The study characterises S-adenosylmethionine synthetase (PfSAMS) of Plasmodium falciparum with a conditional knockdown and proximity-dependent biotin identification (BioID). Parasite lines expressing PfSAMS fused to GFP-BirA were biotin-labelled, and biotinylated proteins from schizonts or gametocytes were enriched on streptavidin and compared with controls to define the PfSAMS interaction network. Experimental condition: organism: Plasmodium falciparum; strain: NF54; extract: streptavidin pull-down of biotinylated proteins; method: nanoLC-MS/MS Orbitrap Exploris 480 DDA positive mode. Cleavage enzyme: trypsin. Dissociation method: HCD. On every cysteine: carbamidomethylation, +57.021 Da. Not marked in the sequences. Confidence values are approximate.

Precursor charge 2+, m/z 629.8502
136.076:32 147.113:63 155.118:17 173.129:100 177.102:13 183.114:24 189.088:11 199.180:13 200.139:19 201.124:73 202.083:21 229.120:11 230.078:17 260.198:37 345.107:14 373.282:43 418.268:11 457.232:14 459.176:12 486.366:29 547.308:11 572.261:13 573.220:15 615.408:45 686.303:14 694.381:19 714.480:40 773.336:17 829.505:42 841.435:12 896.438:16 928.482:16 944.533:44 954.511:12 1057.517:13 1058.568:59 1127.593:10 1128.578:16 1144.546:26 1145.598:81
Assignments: 147.113 [y1 +K], 260.198 [y2 +L], 373.282 [y3 +L], 486.366 [y4 +I], 615.408 [y5 +E], 714.480 [y6 +V], 829.505 [y7 +D], 944.533 [y8 +D], 1058.568 [y9 +N], 1145.598 [y10 +S], 201.124 [b2 +LS], 773.336 [b7], 1127.593 [y10-H2O], 1128.578 [y10-NH3], 183.114 [b2-H2O], 173.129 [a2], 202.083 [int. SN], 229.120 [int. VE], 230.078 [int. ND], 345.107 [int. NDD], 457.232 [int. DVEI], 459.176 [int. DDVE]
Putative peptide: LSNDDVEILLK
Estimated probability: 99%
Mods: none; Precursor mass error: +3.3 ppm; Matched intensity: 74%; Cleavages seen: 10 of 10; Neutral mass: 1257.686 Da; Residues whose order the peaks leave open: none
Likely interfering peptide: ISESFFEASLK [z=2] - 418.268 [y4], 547.308 [y5], 694.381 [y6], 928.482 [y8], 1057.517 [y9]